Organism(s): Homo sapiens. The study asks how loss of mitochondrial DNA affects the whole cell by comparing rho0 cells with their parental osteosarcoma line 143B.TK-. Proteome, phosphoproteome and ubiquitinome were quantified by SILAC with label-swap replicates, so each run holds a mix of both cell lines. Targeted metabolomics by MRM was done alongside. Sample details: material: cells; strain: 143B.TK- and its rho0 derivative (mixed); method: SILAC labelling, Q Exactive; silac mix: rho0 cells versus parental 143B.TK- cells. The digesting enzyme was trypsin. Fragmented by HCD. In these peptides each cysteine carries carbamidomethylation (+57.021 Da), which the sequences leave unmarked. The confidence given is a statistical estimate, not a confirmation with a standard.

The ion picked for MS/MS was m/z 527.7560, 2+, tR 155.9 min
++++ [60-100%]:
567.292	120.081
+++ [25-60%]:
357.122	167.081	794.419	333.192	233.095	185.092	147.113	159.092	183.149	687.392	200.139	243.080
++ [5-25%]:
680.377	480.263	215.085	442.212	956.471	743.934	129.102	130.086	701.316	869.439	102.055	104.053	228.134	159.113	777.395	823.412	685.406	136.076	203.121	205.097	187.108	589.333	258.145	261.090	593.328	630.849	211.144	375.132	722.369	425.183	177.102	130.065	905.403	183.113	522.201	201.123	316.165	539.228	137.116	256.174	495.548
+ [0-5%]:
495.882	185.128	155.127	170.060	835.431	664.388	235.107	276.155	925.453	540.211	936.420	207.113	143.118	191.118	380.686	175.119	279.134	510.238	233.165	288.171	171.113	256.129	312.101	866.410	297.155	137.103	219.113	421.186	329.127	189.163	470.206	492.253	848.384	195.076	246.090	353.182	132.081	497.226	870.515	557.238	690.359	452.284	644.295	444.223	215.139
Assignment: EMNISFWK
Match probability: 99%
Calculated mass: 1053.4954 Da
Bond coverage: 7 of 7
Protein match: Cytoskeleton-associated protein 2-like (CKAP2L, Q8IYA6)
Protein's organism: Homo sapiens
Ions assigned: y1 = 147.113 | y2 = 333.192 | y3 = 480.263 | y4 = 567.292 | y5 = 680.377 | y6 = 794.419 | y7 = 925.453 | b2 = 261.090 | b3 = 375.132 | y1-H2O = 129.102 | y1-NH3 = 130.086 | y2-NH3 = 316.165 | y6-NH3 = 777.395 | b2-H2O = 243.080 | b3-H2O = 357.122 | b4-H2O = 470.206 | b5-H2O = 557.238 | a1 = 102.055 | a2 = 233.095 | internal-IS-H2O = 183.113 | internal-NI-CO = 200.139 | internal-IS = 201.123 | internal-SF-CO = 207.113 | internal-NI = 228.134 | internal-SF = 235.107 | internal-MN = 246.090 | internal-SFW = 421.186 | Imm-M = 104.053 | Imm-F = 120.081 | Imm-W = 159.092